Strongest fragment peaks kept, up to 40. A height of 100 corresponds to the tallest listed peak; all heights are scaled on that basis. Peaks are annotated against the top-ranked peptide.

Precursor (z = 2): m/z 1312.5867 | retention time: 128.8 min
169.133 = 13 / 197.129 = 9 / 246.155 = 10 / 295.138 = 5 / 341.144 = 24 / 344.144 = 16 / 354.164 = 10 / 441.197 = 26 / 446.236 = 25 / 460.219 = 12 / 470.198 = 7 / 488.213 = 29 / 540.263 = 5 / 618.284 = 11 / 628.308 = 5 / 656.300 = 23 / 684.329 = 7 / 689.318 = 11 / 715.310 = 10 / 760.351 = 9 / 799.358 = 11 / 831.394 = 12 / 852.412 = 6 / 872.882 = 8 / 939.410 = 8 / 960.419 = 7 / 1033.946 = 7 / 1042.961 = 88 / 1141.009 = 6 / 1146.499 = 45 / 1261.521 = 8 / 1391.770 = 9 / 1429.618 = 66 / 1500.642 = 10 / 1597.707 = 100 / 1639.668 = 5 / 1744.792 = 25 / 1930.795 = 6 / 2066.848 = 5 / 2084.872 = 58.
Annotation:
246.16: y2
446.24: y4
618.28: y6
689.32: y7
760.35: y8
831.39: y9
1146.50: y12
1261.52: y13
1429.62: y15
715.31: y15++
1500.64: y16
1597.71: y17
799.36: y17++
1744.79: y18
872.88: y18++
1042.96: y22++
1141.01: y24++
344.14: b3
441.20: b4
540.26: b5
1033.95: y22-H2O++
169.13: internal PV-CO
197.13: internal PV
341.14: internal PGGE
488.21: internal PGGEF
Candidate: DDLPVPGGEFPAPADGEEAAAGDAEAR
Conf.: almost certain
Other candidates: none close
PTMs: none
Monoisotopic mass: 2623.1674 Da
Precursor mass error: -3.3 ppm
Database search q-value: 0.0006
Organism: Chlamydomonas reinhardtii
Observed mass: 2623.159 Da

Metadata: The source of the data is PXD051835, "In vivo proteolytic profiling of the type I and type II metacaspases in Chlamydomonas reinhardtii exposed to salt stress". Biological source: Chlamydomonas reinhardtii. Digestion enzyme: trypsin. Instrument: Q Exactive HF (fragmentation by HCD).